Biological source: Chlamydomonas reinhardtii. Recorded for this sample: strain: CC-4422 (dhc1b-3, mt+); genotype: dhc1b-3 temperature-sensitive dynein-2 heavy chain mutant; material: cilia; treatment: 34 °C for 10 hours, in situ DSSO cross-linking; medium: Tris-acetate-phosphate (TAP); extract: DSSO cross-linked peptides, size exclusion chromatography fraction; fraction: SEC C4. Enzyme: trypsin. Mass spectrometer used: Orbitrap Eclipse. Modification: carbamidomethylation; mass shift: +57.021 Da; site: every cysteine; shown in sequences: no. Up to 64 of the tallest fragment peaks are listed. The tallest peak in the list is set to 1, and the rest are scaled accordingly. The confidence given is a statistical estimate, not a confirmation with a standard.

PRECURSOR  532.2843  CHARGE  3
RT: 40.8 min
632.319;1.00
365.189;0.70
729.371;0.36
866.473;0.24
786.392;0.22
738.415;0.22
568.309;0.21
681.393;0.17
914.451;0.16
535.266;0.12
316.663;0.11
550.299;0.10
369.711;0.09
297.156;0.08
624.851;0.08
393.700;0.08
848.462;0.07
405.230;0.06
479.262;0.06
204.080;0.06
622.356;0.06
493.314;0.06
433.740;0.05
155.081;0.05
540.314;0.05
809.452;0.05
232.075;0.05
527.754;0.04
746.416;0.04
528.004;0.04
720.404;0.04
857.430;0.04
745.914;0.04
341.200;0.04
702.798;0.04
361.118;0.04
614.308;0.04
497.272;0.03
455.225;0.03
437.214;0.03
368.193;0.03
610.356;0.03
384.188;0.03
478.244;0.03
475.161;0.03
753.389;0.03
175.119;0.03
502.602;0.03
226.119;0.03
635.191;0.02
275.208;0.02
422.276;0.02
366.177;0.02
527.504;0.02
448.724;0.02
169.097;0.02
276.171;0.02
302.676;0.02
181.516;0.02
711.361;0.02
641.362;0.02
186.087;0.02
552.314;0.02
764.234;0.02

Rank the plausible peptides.
APAGASIIGAGPPGTAMR
Conf.: 0.98

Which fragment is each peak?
[(175.119, "y1"), (478.244, "y4"), (535.266, "y5"), (632.319, "y6"), (316.663, "y6^2"), (729.371, "y7"), (365.189, "y7^2"), (786.392, "y8"), (393.700, "y8^2"), (857.430, "y9"), (914.451, "y10"), (169.097, "b2"), (297.156, "b4"), (368.193, "b5"), (455.225, "b6"), (568.309, "b7"), (681.393, "b8"), (738.415, "b9"), (809.452, "b10"), (866.473, "b11"), (614.308, "y6-H2O"), (711.361, "y7-H2O"), (448.724, "y10-H2O^2"), (437.214, "b6-H2O"), (550.299, "b7-H2O"), (720.404, "b9-H2O"), (848.462, "b11-H2O"), (540.314, "a7"), (155.081, "internal GP"), (186.087, "internal GAG"), (226.119, "internal PAG"), (384.188, "internal PAGAS"), (497.272, "internal PAGASI")]
Another precursor seems to contribute: CAENCELIREEVEAFKK, charge 4, m/z 532.01; its peaks: b2 232.075, y2 275.208, b3 361.118, y3 422.276, b4 475.161, y4 493.314, y5 622.356, b5 635.191, b6 764.234